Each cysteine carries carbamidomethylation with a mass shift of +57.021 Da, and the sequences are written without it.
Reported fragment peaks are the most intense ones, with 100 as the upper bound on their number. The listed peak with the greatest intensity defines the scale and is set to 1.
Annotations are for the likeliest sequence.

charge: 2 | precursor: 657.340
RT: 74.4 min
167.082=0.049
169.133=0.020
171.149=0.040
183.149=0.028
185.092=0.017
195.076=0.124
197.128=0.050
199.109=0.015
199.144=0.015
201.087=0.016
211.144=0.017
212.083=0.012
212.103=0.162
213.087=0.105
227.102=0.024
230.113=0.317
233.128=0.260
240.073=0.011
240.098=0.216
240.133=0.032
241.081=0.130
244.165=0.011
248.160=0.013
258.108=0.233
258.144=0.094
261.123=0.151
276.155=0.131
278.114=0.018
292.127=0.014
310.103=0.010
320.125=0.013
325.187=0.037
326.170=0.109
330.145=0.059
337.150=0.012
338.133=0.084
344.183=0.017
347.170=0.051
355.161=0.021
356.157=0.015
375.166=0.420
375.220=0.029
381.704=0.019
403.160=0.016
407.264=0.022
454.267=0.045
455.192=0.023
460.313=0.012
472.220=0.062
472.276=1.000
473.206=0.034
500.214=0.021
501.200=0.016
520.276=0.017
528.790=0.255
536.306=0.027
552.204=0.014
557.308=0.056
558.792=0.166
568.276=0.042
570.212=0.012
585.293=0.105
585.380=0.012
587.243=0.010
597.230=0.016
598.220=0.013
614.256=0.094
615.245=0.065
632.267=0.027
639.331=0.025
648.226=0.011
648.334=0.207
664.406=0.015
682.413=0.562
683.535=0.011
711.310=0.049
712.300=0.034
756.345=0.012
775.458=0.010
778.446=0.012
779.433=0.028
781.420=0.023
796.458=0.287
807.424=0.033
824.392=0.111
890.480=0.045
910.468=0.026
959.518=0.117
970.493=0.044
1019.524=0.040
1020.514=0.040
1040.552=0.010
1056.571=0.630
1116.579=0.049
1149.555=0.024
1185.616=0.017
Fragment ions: internal PV-CO at 169.133; internal PI-CO at 183.149; internal PV at 197.128; internal EP-CO at 199.109; internal PI at 211.144; internal NP at 212.103; internal EP at 227.102; a2 at 230.113; internal PY-CO at 233.128; b2-H2O at 240.098; b2-NH3 at 241.081; b2 at 258.108; y2-H2O at 258.144; internal PY at 261.123; y2 at 276.155; internal YN at 278.114; internal NPI at 325.187; internal PVE at 326.170; b3-H2O at 337.150; b3-NH3 at 338.133; b3 at 355.161; internal PYN at 375.166; y3 at 375.220; internal PIPV at 407.264; y4-H2O at 454.267; internal PYNP at 472.220; y4 at 472.276; b4-H2O at 500.214; b4-NH3 at 501.200; y9-NH3^2+ at 520.276; y9^2+ at 528.790; internal PIPVE at 536.306; b5-H2O at 614.256; b5-NH3 at 615.245; b5 at 632.267; p-H2O^2+ at 648.334; y6-H2O at 664.406; y6 at 682.413; b6-H2O at 711.310; b6-NH3 at 712.300; y7-H2O at 778.446; y7-NH3 at 779.433; y7 at 796.458; b7-H2O at 824.392; y8 at 959.518; b9-H2O at 1020.514; y9 at 1056.571; b10-H2O at 1149.555; y10 at 1185.616
Proposed sequence: QEPYNPIPVEK, very high
Share of listed intensity explained: 81% | From protein: ATP synthase subunit alpha (atpA, O66907) | Position in protein: 423-433 | Organism: Aquifex aeolicus | Observed mass: 1312.665 Da | Residues the ladder does not order: P6-I7, E10-K11

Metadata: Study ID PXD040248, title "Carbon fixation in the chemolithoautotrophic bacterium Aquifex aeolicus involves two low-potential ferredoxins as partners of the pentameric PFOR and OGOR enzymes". Taxonomy: Aquifex aeolicus. Conditions of this sample: strain: VF5; material: cells; medium: SME mineral medium with thiosulfate under H2/CO2; time: late exponential phase; extract: total protein extract (5% SDS), S-Trap digestion. The enzyme used for digestion was trypsin. Spectra were acquired by HCD fragmentation; the instrument was Q Exactive.